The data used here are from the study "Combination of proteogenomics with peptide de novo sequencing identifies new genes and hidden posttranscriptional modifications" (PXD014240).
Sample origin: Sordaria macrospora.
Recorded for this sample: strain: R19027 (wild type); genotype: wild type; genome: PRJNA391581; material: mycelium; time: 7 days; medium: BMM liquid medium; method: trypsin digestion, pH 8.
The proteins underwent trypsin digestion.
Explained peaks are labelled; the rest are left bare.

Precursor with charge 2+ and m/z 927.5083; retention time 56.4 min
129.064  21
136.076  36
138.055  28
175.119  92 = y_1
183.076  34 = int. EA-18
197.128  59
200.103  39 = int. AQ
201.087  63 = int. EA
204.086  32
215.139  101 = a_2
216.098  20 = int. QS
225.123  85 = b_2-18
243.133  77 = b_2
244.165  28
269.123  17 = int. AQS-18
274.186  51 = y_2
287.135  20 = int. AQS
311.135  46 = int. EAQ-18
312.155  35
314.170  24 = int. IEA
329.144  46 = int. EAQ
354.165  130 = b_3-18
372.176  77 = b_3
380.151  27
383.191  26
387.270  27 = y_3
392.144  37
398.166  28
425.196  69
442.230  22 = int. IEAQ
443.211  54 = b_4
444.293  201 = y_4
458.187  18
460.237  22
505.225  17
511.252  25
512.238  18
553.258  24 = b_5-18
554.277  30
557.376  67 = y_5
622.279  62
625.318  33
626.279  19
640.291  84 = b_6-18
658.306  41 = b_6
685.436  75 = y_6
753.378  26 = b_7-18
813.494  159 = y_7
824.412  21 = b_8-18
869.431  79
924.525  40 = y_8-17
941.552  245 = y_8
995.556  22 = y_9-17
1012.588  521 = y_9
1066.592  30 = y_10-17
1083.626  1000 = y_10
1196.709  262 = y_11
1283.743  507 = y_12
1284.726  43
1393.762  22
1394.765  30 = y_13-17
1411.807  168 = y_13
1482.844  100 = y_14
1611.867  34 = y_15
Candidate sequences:
1. EIEAQSIAAQQQIGLVR (0.99)
Chemical formula: C79H136N24O27
Error: +0.7 ppm
Protein match: Prefoldin subunit 1 (SMACR_00480, A0A8S8ZX62)
Protein positions: 14-30
Taxon: Sordaria macrospora
Measured neutral mass: 1853.002 Da